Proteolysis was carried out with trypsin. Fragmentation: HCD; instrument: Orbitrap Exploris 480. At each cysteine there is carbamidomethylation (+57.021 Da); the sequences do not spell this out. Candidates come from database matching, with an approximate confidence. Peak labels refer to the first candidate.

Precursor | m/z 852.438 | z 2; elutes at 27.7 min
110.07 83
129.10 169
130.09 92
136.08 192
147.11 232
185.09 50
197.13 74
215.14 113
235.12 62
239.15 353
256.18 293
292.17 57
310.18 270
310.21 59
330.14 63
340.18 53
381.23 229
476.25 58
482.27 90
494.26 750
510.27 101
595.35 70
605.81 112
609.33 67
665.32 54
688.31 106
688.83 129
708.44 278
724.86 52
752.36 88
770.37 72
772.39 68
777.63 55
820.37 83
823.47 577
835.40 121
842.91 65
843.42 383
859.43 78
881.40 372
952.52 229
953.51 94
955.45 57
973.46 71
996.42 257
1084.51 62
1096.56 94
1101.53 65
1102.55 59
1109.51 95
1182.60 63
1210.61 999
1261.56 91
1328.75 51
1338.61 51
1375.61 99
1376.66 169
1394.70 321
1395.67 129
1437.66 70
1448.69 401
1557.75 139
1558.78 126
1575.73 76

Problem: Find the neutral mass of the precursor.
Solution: Subtract 1.00728 from the m/z and multiply the result by 2: 1702.861 Da.

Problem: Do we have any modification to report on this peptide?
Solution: Yes. Modification(s): deamidation on N7.

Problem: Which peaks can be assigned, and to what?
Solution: y1 (147.11); y2 (310.18); y4 (494.26); y6 (665.32); y7 (752.36); y8 (881.40); y9 (996.42); y10 (1109.51); y13 (1448.69); b2 (256.18); b4 (482.27); b5 (595.35); b6 (708.44); b7 (823.47); b8 (952.52); b10 (1096.56); b11 (1210.61); b11++ (605.81); b13 (1394.70); b14 (1557.75); y1-H2O (129.10); y1-NH3 (130.09); y2-H2O (292.17); y4-H2O (476.25); b2-NH3 (239.15); b13-H2O (1376.66); b14-H2O++ (770.37); prec-H2O++ (843.42); internal PS (185.09); internal PEI (340.18); Y immonium (136.08)

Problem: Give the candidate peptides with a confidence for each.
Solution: VRPEIIN[Deamidated]ESGNPSYK (confidence 99%)

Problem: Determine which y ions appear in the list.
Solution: y1, y2, y4, y6, y7, y8, y9, y10 and y13.

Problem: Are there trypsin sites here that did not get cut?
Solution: Missed sites: 0.

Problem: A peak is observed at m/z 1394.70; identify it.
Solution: The peak at m/z 1394.70 is b13: the first 13 residues (VRPEIINESGNPS), charge 1+.